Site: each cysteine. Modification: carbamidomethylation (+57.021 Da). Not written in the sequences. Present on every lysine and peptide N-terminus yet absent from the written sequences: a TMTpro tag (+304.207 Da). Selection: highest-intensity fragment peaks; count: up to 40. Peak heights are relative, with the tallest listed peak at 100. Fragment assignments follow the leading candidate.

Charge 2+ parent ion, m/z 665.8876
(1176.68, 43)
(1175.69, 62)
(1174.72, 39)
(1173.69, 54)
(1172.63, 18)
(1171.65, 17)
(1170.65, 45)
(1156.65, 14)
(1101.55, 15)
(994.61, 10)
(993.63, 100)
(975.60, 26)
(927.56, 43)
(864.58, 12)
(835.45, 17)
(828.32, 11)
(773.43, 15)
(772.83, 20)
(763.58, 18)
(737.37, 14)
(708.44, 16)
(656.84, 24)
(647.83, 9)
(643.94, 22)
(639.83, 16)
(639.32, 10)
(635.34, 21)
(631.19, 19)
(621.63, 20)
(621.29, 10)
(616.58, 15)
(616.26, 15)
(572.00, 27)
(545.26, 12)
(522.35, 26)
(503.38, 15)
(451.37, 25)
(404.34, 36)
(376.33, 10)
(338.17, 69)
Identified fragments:
- y2 +YR, 338.17
- y7, 927.56
- b1 +V, 404.34
- b2 +V, 503.38
- b3 +I, 616.58
- b4 +F, 763.58
- b5 +T, 864.58
- b6 +E, 993.63
- b7 +Y, 1156.65
- b6-H2O, 975.60
- a1, 376.33
- p-H2O^2, 656.84
- b6 isotope, 994.61
Peptide matches: {"VVIFTEYR": 0.99}
Elemental formula: C57[13C]7H100N12[15N]2O16 | Theoretical neutral mass: 1329.7617 Da | Source protein: Helicase-like (KY5_6034, A0A291QHH6) | Residues: 550-557 | Species: Streptomyces formicae | Precursor neutral mass: 1329.761 Da | Order not shown by the fragments: none

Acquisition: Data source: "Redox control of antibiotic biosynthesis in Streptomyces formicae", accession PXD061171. The sample was prepared from Streptomyces formicae. The sample: material: whole-cell biomass; medium: SFM agar; time: 5 days growth. The proteins were cleaved with trypsin. Fragment spectra were generated by CID and measured on Orbitrap Eclipse. Fragment m/z values are accurate only to about 0.5.